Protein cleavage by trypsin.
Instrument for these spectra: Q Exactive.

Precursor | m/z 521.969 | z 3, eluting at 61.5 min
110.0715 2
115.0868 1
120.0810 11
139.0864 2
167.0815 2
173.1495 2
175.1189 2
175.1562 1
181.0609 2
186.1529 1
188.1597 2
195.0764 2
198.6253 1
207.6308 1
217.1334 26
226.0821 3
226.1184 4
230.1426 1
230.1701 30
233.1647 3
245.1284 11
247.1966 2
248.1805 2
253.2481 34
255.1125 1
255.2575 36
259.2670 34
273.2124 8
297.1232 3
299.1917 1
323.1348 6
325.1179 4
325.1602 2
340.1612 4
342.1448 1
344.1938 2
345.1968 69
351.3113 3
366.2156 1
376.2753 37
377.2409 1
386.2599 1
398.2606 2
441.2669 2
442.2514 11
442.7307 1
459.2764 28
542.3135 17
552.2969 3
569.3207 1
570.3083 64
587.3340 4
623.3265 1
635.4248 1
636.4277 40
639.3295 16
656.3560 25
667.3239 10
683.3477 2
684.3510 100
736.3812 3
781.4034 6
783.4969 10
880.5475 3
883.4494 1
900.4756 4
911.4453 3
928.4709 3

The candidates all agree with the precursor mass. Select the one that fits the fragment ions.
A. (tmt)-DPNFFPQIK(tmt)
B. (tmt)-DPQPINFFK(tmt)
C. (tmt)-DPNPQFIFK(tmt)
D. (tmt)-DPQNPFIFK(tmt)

Answer: D, (tmt)-DPQNPFIFK(tmt).

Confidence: confident
Annotated peaks: immonium F = 120.0810, PF-CO internal = 217.1334, PQ internal = 226.1184, tag ion = 230.1701, PF internal = 245.1284, PQN internal = 340.1612, b1 = 345.1968, y1 = 376.2753, b2 = 442.2514, a3 = 542.3135, b3-H2O = 552.2969, b3 = 570.3083, y3 = 636.4277, a4 = 656.3560, b4-NH3 = 667.3239, b4 = 684.3510, b5 = 781.4034, y4 = 783.4969, y5 = 880.5475, a6 = 900.4756, b6-NH3 = 911.4453, b6 = 928.4709